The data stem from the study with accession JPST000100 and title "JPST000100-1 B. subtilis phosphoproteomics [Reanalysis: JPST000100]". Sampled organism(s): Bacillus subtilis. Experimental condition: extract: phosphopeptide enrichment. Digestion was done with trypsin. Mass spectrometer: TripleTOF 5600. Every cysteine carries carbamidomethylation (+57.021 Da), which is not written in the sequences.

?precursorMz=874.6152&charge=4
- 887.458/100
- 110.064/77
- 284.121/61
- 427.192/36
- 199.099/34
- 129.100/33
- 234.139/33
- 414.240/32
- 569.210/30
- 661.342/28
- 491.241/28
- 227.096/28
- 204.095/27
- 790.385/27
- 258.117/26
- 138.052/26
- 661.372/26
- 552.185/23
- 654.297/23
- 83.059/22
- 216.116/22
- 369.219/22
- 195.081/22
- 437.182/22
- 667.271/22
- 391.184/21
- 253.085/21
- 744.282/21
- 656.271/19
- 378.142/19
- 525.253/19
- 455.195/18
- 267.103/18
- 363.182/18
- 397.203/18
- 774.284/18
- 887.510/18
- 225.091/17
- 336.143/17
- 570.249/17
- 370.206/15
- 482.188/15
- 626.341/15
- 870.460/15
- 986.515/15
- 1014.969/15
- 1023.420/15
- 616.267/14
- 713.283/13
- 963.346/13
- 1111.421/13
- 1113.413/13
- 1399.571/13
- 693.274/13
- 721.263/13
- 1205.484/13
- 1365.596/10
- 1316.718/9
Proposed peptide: ESTHDNHSDSSTHEEM(ox)DHSGSADVPEGLQESK
Confidence: tentative
Neutral mass: 3494.432 Da
Marked peaks: y1-H2O (129.100) | y2 (234.139) | int(PEG) (284.121) | y3 (363.182) | int(PEGL) (397.203) | a4 (427.192) | b4-H2O (437.182) | b4 (455.195) | y4 (491.241) | y6 (661.342) | b14-NH3(2+) (774.284) | y7 (790.385) | y8 (887.458) | y9 (986.515)